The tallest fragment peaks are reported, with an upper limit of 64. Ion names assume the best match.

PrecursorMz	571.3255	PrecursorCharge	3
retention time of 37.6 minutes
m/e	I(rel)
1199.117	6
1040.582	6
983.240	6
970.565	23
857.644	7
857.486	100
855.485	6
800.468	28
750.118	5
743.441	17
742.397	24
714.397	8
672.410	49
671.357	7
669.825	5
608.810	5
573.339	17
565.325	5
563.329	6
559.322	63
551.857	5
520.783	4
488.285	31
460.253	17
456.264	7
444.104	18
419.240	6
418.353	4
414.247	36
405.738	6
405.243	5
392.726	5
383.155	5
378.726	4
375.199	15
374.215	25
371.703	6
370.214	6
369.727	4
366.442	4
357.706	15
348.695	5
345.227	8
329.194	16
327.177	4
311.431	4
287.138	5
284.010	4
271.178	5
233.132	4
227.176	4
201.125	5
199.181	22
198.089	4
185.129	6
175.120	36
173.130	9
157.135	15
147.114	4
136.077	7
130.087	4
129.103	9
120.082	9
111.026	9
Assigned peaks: 157.135: internal AL-CO | 175.120: y(1) | 185.129: internal AL | 287.138: y(2)-NH3 | 327.177: b(7)-H2O²⁺ | 371.703: b(8)²⁺ | 375.199: y(3) | 419.240: b(9)-H2O²⁺ | 456.264: b(4) | 488.285: y(4) | 520.783: b(12)²⁺ | 559.322: y(5) | 565.325: precursor-H2O³⁺ | 671.357: b(7) | 672.410: y(6) | 714.397: a(8) | 742.397: b(8) | 743.441: y(7) | 800.468: y(8) | 855.485: b(9) | 857.486: y(9) | 970.565: y(10)
Possible sequences:
  GRNKGSAALGGALALAER, probability 99%
Error: +3.4 ppm
Explained intensity: 57%
Backbone bonds with an ion: 11 of 17
Protein: Mitotic-spindle organizing protein 2B (MZT2B, Q6NZ67)
Residues: 107-124
Observed mass: 1710.955 Da

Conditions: Sample source (organism): Homo sapiens. Peptides were produced with trypsin as the protease. Fragmentation used: HCD.